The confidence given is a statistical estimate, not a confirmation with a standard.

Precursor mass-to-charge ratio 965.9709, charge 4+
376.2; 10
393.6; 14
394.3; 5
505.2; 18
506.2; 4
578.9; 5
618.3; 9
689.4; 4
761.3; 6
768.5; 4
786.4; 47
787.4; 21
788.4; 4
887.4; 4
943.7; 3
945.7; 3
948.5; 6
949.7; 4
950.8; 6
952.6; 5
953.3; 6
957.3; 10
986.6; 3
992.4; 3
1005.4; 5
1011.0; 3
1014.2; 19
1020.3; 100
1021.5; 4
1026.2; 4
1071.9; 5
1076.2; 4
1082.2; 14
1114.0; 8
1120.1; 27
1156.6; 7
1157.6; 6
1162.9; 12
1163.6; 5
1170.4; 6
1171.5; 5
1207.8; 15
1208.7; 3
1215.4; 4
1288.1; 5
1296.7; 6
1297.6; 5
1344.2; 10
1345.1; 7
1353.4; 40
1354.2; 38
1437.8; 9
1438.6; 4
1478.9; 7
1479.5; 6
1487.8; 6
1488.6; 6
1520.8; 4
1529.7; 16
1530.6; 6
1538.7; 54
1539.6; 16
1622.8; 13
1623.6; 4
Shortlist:
1) GHDLSPLASDILTNTSGSMDEGDDYLPATTPALEK[+229.1629] (strong)
Elemental formula: C162[13C]4H263N40[15N]O62S | Matched intensity: 34% | Cleavages seen: 9 of 34 | Organism: Homo sapiens | Precursor neutral mass: 3859.854 Da
Peak annotations:
376.2; 10 y1
393.6; 14 y5 2+
394.3; 5 ?
505.2; 18 y2
506.2; 4 y2 isotope
578.9; 5 y9 2+
618.3; 9 y3
689.4; 4 y4
761.3; 6 ?
768.5; 4 ?
786.4; 47 y5
787.4; 21 y5 isotope
788.4; 4 ?
887.4; 4 y6
943.7; 3 ?
945.7; 3 ?
948.5; 6 ?
949.7; 4 ?
950.8; 6 ?
952.6; 5 ?
953.3; 6 ?
957.3; 10 ?
986.6; 3 ?
992.4; 3 ?
1005.4; 5 ?
1011.0; 3 ?
1014.2; 19 ?
1020.3; 100 ?
1021.5; 4 ?
1026.2; 4 ?
1071.9; 5 ?
1076.2; 4 ?
1082.2; 14 ?
1114.0; 8 ?
1120.1; 27 y19 2+
1156.6; 7 y9
1157.6; 6 ?
1162.9; 12 ?
1163.6; 5 y20 2+
1170.4; 6 ?
1171.5; 5 ?
1207.8; 15 ?
1208.7; 3 ?
1215.4; 4 ?
1288.1; 5 ?
1296.7; 6 ?
1297.6; 5 ?
1344.2; 10 b26-H2O 2+
1345.1; 7 ?
1353.4; 40 b26 2+
1354.2; 38 ?
1437.8; 9 ?
1438.6; 4 ?
1478.9; 7 ?
1479.5; 6 ?
1487.8; 6 b29 2+
1488.6; 6 ?
1520.8; 4 ?
1529.7; 16 ?
1530.6; 6 ?
1538.7; 54 ?
1539.6; 16 ?
1622.8; 13 b16
1623.6; 4 ?

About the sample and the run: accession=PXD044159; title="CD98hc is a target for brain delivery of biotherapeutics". This sample is of Homo sapiens origin. The study engineers an Fc-based transport vehicle binding CD98hc (SLC3A2) to carry antibodies across the blood-brain barrier, and characterises its kinetics and biodistribution in knock-in mice and cynomolgus monkeys. These runs are TMT-multiplexed proteomics of isolated brain vessels (capillaries), likely used to profile membrane transporter targets such as CD98hc at the blood-brain barrier. The runs are two TMT sets, each split into 8 high-pH fractions. Proteins were proteolysed with trypsin. Mass spectrometer Orbitrap Fusion, fragmentation CID. MS2 resolution: low (0.5 m/z tolerance).